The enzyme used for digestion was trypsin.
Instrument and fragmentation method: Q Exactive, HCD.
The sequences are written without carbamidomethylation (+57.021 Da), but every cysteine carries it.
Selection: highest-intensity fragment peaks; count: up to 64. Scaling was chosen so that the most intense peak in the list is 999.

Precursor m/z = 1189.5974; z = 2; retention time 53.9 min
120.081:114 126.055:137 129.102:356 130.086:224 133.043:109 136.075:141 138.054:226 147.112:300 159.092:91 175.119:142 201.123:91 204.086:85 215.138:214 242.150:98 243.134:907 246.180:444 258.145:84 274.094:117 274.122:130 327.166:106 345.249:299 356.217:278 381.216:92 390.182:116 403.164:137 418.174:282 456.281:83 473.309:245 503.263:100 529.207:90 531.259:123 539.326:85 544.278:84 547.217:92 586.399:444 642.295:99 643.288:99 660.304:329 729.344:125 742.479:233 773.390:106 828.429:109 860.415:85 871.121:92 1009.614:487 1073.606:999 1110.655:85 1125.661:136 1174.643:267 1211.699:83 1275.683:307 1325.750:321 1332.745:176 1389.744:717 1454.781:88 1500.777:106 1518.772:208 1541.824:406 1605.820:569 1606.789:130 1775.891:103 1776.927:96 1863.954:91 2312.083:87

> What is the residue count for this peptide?
It contains 23 residues.

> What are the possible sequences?
IELCSGLSEGGTTPSM[+15.9949]GVLQVVK
Match confidence: confident, 99%

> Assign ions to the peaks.
129.102 y1-H2O; 130.086 y1-NH3; 133.043 C(cam) immonium; 147.112 y1; 201.123 internal LS; 215.138 a2; 242.150 internal LQ; 243.134 b2; 246.180 y2; 258.145 internal SGL; 274.122 internal LC; 345.249 y3; 356.217 b3; 403.164 internal ELC; 418.174 internal LCSG; 456.281 y4-NH3; 473.309 y4; 586.399 y5; 642.295 b6-H2O; 660.304 b6; 742.479 y7; 773.390 b7; 860.415 b8; 1073.606 y10; 1110.655 y11-CH4SO; 1174.643 y11; 1211.699 y12-CH4SO; 1275.683 y12; 1332.745 y13; 1389.744 y14; 1454.781 y15-CH4SO; 1500.777 y15-H2O; 1518.772 y15; 1541.824 y16-CH4SO; 1605.820 y16; 1775.891 y18

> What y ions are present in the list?
y1, y2, y3, y4, y5, y7, y10, y11, y12, y13, y14, y15, y16 and y18.

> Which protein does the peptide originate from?
Copper homeostasis protein cutC homolog (CUTC, Q9NTM9), residues 49 to 71.